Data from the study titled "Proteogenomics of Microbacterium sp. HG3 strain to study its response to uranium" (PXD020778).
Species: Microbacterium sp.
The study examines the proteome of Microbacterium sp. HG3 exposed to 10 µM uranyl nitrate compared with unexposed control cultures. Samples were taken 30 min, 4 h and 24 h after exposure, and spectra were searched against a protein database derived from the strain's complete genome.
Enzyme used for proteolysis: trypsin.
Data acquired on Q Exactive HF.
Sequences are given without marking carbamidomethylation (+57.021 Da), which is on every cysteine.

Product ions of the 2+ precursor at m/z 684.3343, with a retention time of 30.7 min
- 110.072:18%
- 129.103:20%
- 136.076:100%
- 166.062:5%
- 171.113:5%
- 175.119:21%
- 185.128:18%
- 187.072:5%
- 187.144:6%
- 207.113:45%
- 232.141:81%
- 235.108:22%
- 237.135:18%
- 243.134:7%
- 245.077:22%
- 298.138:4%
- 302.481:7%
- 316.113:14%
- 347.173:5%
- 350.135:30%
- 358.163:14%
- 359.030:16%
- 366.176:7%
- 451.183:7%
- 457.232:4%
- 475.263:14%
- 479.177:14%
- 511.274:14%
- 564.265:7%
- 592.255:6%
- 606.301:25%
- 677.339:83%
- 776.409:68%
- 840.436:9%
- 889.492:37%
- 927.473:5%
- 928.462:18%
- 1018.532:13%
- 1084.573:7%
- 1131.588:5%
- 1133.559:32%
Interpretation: YADELVAMKDGR (near certain, 99%)
Formula: C58H94N16O20S
Calculated mass: 1366.6551 Da
Intensity explained: 79%
Backbone bonds with an ion: 9 of 11
Annotated peaks: 136.076 is imm(Y) | 171.113 is internal VA | 175.119 is y1 | 187.072 is internal AD | 207.113 is a2 | 232.141 is y2 | 235.108 is b2 | 243.134 is internal EL | 245.077 is internal DE | 316.113 is internal ADE | 350.135 is b3 | 358.163 is internal DEL | 451.183 is a4 | 457.232 is internal DELV | 475.263 is y4 | 479.177 is b4 | 564.265 is a5 | 592.255 is b5 | 606.301 is y5 | 677.339 is y6 | 776.409 is y7 | 889.492 is y8 | 1018.532 is y9 | 1133.559 is y10